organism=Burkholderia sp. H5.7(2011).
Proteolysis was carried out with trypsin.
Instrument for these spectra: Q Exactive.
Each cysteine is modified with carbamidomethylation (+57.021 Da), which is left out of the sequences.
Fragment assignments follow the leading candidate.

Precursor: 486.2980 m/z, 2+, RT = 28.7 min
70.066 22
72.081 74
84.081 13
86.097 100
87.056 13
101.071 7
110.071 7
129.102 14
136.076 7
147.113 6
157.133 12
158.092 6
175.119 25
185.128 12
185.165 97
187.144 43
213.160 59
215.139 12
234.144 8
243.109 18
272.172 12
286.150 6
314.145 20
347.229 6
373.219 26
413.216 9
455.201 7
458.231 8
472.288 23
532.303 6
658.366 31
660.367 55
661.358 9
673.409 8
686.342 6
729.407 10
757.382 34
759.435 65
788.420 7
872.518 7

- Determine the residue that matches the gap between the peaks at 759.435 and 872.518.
  gap=113.083; residue=leucine or isoleucine (L/I); residue mass=113.084

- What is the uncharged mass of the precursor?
  970.581 Da, where the mass equals 2 times (m/z − 1.00728).

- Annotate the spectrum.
  y1 +K at 147.113; y2 +S at 234.144; y3 +I at 347.229; y5 +NA at 532.303; y7 +GA at 660.367; y8 +V at 759.435; y9 +L at 872.518; b2 +VL at 213.160; y1-18 at 129.102; a2 at 185.165; internal-AI-28 at 157.133; internal-AI at 185.128; internal-GAN at 243.109; internal-GANA at 314.145; imm. V at 72.081; imm. K-17 at 84.081; imm. L/I at 86.097; imm. N at 87.056

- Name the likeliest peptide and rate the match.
  VLVGANAISK
Confidence in the match: firm